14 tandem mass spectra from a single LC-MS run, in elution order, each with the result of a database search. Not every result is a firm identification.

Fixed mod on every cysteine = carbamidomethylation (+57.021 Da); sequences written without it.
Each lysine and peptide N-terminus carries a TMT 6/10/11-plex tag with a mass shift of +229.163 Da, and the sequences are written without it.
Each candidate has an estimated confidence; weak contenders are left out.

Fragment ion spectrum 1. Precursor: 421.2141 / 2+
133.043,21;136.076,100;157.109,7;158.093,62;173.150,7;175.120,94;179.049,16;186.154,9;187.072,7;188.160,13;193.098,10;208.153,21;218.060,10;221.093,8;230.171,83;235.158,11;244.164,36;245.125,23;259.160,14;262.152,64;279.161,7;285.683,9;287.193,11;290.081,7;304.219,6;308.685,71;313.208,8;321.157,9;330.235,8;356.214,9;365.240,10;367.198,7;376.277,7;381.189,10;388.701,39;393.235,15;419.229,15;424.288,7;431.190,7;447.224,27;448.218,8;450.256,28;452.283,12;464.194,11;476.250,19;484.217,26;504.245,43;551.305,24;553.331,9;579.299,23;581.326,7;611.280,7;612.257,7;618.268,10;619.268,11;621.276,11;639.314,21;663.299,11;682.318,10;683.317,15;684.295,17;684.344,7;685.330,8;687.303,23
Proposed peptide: no reliable match

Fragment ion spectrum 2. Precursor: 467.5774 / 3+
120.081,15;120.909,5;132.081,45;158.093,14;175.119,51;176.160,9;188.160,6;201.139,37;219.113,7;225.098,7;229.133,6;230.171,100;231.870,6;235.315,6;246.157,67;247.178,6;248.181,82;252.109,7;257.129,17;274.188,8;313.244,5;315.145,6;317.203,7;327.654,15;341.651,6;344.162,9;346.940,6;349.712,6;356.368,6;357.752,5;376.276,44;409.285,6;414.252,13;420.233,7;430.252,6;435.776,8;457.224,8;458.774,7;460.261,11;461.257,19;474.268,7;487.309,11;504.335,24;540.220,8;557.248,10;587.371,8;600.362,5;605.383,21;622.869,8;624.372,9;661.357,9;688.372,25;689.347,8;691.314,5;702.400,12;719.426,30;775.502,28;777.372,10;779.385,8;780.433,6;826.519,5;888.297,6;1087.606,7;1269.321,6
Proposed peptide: not identified

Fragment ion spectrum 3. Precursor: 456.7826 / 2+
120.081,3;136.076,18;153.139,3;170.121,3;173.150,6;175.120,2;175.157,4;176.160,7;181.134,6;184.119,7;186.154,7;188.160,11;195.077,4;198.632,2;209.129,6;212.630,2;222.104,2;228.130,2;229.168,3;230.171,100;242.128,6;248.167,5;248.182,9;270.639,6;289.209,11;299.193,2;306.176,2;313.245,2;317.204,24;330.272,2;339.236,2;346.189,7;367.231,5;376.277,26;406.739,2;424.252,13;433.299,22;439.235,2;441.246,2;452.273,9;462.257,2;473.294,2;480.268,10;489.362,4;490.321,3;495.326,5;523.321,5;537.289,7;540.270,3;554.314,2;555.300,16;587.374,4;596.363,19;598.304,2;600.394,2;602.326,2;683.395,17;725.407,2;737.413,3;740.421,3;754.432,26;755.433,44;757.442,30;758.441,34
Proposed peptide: no confident match

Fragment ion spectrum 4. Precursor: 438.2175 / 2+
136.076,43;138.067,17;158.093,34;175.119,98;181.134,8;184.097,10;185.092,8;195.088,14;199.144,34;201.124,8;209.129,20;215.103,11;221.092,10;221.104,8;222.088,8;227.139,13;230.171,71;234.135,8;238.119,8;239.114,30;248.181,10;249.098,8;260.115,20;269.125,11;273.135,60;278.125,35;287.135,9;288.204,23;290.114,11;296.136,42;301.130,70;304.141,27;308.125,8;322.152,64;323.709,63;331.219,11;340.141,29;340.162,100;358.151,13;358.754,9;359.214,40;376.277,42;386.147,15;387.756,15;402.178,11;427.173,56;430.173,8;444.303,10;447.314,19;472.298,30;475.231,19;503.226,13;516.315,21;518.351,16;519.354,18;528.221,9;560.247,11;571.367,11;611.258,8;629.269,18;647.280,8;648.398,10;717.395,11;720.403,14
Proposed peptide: not identified

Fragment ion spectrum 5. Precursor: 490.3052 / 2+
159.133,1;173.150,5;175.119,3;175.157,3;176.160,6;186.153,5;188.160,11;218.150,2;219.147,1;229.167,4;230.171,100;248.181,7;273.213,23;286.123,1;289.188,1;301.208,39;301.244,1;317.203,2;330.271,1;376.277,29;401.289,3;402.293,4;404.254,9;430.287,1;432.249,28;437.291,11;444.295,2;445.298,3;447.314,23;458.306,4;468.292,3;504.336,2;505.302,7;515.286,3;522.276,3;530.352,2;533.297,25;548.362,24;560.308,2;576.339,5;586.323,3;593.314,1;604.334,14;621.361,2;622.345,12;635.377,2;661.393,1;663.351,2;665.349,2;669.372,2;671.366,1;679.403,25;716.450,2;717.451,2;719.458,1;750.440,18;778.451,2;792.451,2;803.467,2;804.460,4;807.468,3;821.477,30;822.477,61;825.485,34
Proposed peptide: unassigned

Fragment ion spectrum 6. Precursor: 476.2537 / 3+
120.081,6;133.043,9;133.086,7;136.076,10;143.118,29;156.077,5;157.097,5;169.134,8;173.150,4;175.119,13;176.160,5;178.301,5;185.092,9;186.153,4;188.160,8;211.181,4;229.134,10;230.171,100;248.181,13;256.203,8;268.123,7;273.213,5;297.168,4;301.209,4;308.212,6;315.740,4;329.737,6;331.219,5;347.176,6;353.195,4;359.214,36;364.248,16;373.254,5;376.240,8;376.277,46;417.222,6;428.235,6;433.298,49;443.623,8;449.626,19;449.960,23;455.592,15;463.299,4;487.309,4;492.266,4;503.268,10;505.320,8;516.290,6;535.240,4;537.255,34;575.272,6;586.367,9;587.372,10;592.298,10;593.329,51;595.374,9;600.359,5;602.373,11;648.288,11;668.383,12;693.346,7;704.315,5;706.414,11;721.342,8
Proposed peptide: HGCHLCGK
Reliability: very weak
Annotation:
| m/z | ion |
|---|---|
| 230.171 | tag ion |
| 593.329 | y3+ |
| 433.298 | y2+ |
| 376.277 | y1+ |
| 706.414 | y4+ |
| 133.043 | immonium C(cam) |
| 721.342 | b4+ |
| 693.346 | a4+ |
| 297.168 | y3++ |

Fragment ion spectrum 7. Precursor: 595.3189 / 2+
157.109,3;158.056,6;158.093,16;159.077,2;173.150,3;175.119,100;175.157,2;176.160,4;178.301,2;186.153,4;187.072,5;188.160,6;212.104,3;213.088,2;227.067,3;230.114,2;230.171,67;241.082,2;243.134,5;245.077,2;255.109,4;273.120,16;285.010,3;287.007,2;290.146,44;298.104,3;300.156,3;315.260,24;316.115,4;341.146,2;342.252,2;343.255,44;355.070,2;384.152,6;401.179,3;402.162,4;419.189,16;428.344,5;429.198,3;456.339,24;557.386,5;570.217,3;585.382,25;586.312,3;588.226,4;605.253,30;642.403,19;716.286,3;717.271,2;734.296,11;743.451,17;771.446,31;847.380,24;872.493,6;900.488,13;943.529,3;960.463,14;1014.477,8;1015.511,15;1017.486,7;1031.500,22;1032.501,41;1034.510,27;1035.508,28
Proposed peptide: unassigned

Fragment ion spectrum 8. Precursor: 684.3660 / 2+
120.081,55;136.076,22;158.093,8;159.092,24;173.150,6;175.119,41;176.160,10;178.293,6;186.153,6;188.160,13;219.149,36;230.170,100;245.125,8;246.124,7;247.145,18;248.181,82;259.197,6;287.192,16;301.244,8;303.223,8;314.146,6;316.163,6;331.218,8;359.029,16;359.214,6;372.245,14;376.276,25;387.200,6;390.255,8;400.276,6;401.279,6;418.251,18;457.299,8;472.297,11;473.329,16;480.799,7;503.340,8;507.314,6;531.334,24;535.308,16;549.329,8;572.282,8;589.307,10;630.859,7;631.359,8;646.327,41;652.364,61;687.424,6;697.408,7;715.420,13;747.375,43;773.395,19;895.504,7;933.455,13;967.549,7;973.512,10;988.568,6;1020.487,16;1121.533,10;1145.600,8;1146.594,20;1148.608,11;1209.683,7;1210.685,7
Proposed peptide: TSLPSPM(+15.99)FSR
Reliability: moderate
Annotation:
| m/z | ion |
|---|---|
| 230.170 | tag ion |
| 652.364 | parent-CH4SO++ |
| 120.081 | immonium F |
| 175.119 | y1+ |
| 531.334 | b3+ |
| 773.395 | y7-CH4SO+ |
| 418.251 | b2+ |
| 1020.487 | y9-NH3+ |
| 715.420 | b5+ |
| 933.455 | y8-NH3+ |
| 973.512 | y9-CH4SO+ |
| 589.307 | y5-CH4SO+ |
| 158.093 | y1-NH3+ |
| 331.218 | b1+ |
| 303.223 | a1+ |
| 390.255 | a2+ |
| 503.340 | a3+ |
| 245.125 | y2-NH3+ |
| 895.504 | b7-CH4SO+ |
| 697.408 | b5-H2O+ |
| 687.424 | a5+ |

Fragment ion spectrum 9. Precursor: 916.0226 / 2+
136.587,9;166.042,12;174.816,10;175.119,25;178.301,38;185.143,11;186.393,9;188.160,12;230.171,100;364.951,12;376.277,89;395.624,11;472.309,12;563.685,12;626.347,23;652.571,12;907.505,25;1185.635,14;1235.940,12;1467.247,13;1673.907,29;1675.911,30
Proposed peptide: unassigned

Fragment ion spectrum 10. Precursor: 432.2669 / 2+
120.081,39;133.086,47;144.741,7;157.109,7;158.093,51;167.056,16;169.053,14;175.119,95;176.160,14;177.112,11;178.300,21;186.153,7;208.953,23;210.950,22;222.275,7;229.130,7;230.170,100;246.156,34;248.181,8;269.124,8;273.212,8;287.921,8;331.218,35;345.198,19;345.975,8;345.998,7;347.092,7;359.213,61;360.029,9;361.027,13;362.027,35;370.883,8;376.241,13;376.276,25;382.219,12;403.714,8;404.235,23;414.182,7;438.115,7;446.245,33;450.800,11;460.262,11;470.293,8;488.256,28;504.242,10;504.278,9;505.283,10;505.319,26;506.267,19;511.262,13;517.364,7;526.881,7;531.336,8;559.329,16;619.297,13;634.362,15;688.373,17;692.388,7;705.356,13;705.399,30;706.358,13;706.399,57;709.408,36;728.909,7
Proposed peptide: unidentified

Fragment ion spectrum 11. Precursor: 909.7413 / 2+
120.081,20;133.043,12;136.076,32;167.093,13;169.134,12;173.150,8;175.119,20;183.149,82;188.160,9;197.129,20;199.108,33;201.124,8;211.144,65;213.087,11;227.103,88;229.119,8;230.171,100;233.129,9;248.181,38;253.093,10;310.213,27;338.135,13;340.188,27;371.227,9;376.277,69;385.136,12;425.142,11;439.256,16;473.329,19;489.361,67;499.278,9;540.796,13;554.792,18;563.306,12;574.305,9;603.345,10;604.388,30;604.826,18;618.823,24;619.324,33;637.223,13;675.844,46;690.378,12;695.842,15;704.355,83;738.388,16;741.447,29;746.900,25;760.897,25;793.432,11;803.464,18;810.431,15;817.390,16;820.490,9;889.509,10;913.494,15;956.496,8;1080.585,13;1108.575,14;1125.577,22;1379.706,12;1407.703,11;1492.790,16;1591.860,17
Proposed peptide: none found

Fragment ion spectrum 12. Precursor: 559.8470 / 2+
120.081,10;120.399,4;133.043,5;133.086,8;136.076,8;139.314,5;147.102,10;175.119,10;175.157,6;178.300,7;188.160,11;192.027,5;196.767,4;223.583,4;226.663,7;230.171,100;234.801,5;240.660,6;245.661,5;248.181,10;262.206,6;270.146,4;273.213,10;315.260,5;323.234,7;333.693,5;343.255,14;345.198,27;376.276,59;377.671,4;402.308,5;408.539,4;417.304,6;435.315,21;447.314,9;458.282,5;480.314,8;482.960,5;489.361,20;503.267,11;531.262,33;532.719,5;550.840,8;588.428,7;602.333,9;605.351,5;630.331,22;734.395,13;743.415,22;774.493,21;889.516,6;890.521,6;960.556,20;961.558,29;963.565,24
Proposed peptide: no confident match

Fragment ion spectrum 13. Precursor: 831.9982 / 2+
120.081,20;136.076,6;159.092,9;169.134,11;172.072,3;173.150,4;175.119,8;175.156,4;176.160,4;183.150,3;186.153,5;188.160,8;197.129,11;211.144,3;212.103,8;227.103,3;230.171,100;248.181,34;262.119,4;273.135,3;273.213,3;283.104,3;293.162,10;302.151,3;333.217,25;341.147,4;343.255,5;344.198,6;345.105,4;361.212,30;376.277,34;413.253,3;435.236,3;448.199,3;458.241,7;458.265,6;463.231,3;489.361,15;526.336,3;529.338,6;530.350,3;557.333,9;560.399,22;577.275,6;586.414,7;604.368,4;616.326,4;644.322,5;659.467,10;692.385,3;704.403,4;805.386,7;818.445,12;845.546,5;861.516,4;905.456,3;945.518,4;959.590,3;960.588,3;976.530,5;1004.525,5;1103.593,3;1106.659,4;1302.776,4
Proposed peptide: MPVFNWVALK
Reliability: strong
Theoretical neutral mass: 1661.9733 Da; Explained intensity: 63%
Annotation:
| m/z | ion |
|---|---|
| 230.171 | tag ion |
| 376.277 | y1+ |
| 361.212 | b1+ |
| 333.217 | a1+ |
| 560.399 | y3+ |
| 120.081 | immonium F |
| 489.361 | y2+ |
| 818.445 | b5+ |
| 659.467 | y4+ |
| 557.333 | b3+ |
| 159.092 | immonium W |
| 458.241 | int PVFN |
| 529.338 | a3+ |
| 458.265 | b2+ |
| 344.198 | int PVF |
| 1004.525 | b6+ |
| 976.530 | a6+ |
| 644.322 | int PVFNW |
| 845.546 | y5+ |
| 704.403 | b4+ |
| 1106.659 | y7+ |
| 1302.776 | y9+ |
| 1103.593 | b7+ |
| 960.588 | y6+ M+1 |
| 959.590 | y6+ |
| 448.199 | int FNW |

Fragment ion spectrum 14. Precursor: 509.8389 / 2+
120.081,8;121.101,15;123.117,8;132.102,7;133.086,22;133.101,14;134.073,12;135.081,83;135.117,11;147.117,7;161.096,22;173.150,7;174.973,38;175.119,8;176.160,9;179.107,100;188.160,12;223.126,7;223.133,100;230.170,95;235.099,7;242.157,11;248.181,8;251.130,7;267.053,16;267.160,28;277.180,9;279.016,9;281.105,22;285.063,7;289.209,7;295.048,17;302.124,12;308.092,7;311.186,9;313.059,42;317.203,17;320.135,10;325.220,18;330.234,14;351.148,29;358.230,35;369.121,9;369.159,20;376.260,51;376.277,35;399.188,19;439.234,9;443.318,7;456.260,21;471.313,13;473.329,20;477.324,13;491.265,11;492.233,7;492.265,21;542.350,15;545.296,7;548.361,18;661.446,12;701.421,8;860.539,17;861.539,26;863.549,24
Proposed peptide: not identified

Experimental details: The sample was taken from Mus musculus. The sample: material: spinal cord, Triton X-100 insoluble fraction; extract: 0.5% Triton X-100 insoluble fraction. Proteins were proteolysed with trypsin. Instrument of acquisition: Orbitrap Fusion Lumos.